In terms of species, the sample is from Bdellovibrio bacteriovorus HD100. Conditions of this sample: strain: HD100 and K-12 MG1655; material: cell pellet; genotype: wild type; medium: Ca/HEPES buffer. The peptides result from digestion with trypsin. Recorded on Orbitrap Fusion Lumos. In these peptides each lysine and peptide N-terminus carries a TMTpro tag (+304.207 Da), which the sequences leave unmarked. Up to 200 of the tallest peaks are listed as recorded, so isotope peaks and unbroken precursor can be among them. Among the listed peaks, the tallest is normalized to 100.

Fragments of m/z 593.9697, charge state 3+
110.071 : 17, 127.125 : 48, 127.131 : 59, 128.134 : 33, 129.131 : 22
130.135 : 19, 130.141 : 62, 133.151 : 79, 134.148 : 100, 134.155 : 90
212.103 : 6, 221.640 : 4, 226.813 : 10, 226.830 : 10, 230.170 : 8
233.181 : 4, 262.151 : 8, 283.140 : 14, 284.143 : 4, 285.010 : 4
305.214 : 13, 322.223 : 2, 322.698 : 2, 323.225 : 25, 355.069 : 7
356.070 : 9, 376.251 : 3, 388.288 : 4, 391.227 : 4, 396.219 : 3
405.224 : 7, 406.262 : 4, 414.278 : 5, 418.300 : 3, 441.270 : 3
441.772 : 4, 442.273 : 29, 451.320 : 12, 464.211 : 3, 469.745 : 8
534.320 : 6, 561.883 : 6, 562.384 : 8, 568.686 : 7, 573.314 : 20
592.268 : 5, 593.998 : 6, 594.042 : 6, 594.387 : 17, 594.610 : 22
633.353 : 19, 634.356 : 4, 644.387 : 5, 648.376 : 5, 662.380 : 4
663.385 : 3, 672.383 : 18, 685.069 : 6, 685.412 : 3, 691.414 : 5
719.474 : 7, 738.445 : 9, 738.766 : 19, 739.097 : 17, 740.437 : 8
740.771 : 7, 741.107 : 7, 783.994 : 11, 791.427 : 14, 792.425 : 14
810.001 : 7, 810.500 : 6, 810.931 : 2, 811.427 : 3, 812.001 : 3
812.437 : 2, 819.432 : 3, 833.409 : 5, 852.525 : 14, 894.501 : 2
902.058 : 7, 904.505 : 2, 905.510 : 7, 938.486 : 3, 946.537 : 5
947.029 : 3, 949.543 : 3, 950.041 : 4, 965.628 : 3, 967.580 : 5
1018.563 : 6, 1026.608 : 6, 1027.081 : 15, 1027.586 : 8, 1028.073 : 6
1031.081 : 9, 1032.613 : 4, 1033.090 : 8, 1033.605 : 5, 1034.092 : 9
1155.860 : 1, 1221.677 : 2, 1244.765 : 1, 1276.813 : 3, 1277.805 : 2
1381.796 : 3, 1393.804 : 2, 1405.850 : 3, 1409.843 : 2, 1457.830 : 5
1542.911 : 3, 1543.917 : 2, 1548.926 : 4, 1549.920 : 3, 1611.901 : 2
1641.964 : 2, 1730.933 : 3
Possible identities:
1) AEAGWQQLQSDSR (fairly confident, 90%)
Molecular formula: C69[13C]7H119N21[15N]2O26; Monoisotopic mass: 1778.8872 Da; Precursor error: +0.0 ppm; Matched intensity: 46%; Species: Bdellovibrio bacteriovorus; Neutral mass: 1778.887 Da
Ion assignments: reporter 134.148; reporter 134.155; reporter 133.151; reporter 130.141; reporter 127.131; reporter 127.125; reporter 128.134; reporter 129.131; b(4) 633.353; reporter 130.135; cleaved tag 305.214; y(2) 262.151; y(5) 592.268; y(7) 833.409; b(4) M+1 634.356; y(4) 464.211; b(1) 376.251; b(5) 819.432